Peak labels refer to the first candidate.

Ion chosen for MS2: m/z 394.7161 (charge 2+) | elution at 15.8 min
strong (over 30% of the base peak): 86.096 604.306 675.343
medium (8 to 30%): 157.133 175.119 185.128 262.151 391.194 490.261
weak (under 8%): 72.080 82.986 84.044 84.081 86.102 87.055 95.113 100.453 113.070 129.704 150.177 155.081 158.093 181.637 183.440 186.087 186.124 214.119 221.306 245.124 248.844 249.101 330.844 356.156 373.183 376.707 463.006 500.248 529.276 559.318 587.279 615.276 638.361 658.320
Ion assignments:
72.08: imm(V)
84.04: imm(E-H2O)
86.10: imm(L/I)
87.06: imm(N)
157.13: a2+
158.09: y1-NH3+
175.12: y1+
185.13: b2+
186.09: internal-AN
186.12: internal-NV-CO
214.12: internal-NV
245.12: y2-NH3+
262.15: y2+
373.18: y3-H2O+
391.19: y3+
490.26: y4+
587.28: y5-NH3+
604.31: y5+
658.32: y6-NH3+
675.34: y6+
Plausible peptides: {"IANVESR": "99%"}
PTMs: none
Explained intensity: 85%
Bond coverage: 6 of 6
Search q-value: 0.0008

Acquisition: The analysed material came from Arabidopsis thaliana. Sample conditions: genotype: DCS3 overexpression (HA tag); treatment: immunoprecipitation bait DCS3 (HA tag). The proteins had been digested by trypsin. Fragmentation: HCD; instrument: Orbitrap Fusion.